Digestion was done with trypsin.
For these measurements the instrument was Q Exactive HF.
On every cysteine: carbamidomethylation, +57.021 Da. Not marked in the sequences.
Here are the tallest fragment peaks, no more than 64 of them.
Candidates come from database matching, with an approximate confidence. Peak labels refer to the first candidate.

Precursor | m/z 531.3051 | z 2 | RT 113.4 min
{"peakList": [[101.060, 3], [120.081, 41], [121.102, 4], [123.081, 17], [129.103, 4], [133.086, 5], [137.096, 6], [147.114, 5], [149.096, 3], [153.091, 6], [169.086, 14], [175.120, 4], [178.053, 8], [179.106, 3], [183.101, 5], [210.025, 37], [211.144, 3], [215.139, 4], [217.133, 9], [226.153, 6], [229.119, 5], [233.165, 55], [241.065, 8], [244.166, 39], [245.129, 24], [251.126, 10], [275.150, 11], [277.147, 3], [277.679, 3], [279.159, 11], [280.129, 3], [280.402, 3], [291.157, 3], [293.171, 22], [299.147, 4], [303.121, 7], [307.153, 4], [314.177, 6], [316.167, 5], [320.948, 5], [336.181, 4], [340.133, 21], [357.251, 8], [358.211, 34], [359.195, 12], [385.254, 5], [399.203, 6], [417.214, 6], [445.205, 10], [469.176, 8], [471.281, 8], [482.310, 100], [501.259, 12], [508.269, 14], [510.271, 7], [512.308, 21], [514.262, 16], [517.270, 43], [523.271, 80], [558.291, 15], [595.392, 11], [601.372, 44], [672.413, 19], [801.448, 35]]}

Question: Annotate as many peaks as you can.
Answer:
147.114 → y(1) +K
244.166 → y(2) +P
357.251 → y(3) +L
601.372 → y(5) +PF
672.413 → y(6) +A
801.448 → y(7) +E
558.291 → b(5)
129.103 → y(1)-18
226.153 → y(2)-18
233.165 → a(2)
316.167 → internal APF
358.211 → internal PFL
120.081 → Imm-F

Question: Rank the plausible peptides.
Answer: FLEAPFLPK
P(correct): 99%